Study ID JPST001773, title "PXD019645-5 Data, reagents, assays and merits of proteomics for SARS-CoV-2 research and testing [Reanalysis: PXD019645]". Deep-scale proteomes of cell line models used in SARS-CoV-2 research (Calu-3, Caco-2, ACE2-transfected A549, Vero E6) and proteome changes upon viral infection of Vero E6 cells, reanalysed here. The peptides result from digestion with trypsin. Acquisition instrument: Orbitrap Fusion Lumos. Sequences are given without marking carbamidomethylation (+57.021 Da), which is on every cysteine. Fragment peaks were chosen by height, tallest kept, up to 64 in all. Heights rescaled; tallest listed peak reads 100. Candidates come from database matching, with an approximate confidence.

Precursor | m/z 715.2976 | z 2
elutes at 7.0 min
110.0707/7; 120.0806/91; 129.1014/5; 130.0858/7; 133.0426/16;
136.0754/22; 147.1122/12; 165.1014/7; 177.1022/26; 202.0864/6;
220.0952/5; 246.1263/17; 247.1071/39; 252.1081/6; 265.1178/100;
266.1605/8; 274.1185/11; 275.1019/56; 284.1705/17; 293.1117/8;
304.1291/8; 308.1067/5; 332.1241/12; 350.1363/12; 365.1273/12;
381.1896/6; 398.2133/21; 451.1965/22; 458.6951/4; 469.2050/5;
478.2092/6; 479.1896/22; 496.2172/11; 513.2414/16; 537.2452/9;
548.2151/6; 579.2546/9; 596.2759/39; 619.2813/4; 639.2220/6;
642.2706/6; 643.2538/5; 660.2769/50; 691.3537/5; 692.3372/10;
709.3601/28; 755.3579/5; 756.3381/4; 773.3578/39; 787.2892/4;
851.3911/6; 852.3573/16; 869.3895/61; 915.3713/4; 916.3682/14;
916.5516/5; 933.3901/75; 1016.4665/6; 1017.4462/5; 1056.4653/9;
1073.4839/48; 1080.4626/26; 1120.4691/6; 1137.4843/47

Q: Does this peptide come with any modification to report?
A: Yes. Modification(s): oxidation on M7.

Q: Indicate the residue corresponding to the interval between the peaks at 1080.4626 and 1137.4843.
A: Observed 57.0217, residue mass 57.0215, matched to glycine (G).

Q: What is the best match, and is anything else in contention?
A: EYGFCIM[Oxidation]DNHK
Estimated probability: 99%

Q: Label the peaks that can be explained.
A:
m/z 110.0707: imm H
m/z 120.0806: imm F
m/z 129.1014: y1-H2O
m/z 130.0858: y1-NH3
m/z 133.0426: imm C(cam)
m/z 136.0754: imm Y
m/z 147.1122: y1
m/z 252.1081: internal NH
m/z 265.1178: a2
m/z 266.1605: y2-H2O
m/z 275.1019: b2-H2O
m/z 284.1705: y2
m/z 293.1117: b2
m/z 308.1067: internal FC
m/z 332.1241: b3-H2O
m/z 350.1363: b3
m/z 365.1273: internal GFC
m/z 381.1896: y3-NH3
m/z 398.2133: y3
m/z 478.2092: internal GFCI
m/z 479.1896: b4-H2O
m/z 496.2172: y4-NH3
m/z 513.2414: y4
m/z 596.2759: y5-CH4SO
m/z 639.2220: b5-H2O
m/z 642.2706: y5-H2O
m/z 643.2538: y5-NH3
m/z 660.2769: y5
m/z 709.3601: y6-CH4SO
m/z 755.3579: y6-H2O
m/z 756.3381: y6-NH3
m/z 773.3578: y6
m/z 869.3895: y7-CH4SO
m/z 915.3713: y7-H2O
m/z 916.3682: y7-NH3
m/z 933.3901: y7
m/z 1016.4665: y8-CH4SO
m/z 1073.4839: y9-CH4SO
m/z 1080.4626: y8
m/z 1120.4691: y9-NH3
m/z 1137.4843: y9

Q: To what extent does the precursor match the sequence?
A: Computed m/z 715.2974, giving +0.3 ppm error.

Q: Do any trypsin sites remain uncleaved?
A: Zero.

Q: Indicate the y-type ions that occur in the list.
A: y1, y2, y3, y4, y5, y6, y7, y8 and y9.